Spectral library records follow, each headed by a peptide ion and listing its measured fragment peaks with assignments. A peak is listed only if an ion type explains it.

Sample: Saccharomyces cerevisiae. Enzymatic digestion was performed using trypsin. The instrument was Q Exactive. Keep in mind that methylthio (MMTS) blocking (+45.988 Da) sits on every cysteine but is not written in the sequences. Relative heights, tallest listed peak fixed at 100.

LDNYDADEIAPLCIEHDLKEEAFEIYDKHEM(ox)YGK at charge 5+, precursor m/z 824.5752
302.097 9 DAD internal
343.159 32 b3
360.137 22 PLC internal
367.194 11 y3
393.137 11 DNY internal
431.137 13 DADE internal
454.714 12 y7^2
473.222 9 PLCI internal
478.230 13 a4
506.229 8 b4
514.224 8 y4
621.249 12 b5
643.271 9 y5
692.293 10 b6
780.333 44 y6
807.306 12 b7
908.420 27 y7
918.346 8 b8-18
919.326 41 b8-17
930.418 13 y22^3
936.353 100 b8
952.915 12 y15^2
1000.461 48 y24^3
1023.451 11 y8
1024.135 28 y25^3
1073.493 10 y17^2
1186.501 30 y9
Confidence in the match: almost certain

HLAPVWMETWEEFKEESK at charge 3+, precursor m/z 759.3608
159.091 100 imm W
169.133 8 PV-28 internal
197.128 5 PV internal
223.154 63 a2
234.144 29 y2
251.149 100 b2
260.139 5 TW-28 internal
261.089 8 ME internal
268.163 7 APV internal
288.132 7 TW internal
304.176 59 b3-18
322.188 30 b3
363.187 6 y3
383.206 10 PVW internal
474.217 9 y4-18
492.227 18 y4
518.307 57 b5
606.279 5 y9^2
620.322 9 y5
643.286 8 PVWME internal
656.809 8 y10^2
704.386 76 b6
767.392 30 y6
835.427 27 b7
896.430 33 y7
964.473 25 b8
977.947 6 y15^2
1007.460 8 y8-18
1025.468 56 y8
1047.511 18 b9-18
1065.514 27 b9
1211.555 40 y9
1312.595 37 y10
1423.638 8 y11-18
1441.643 25 y11
1572.694 23 y12
1758.748 7 y13
Confidence in the match: almost certain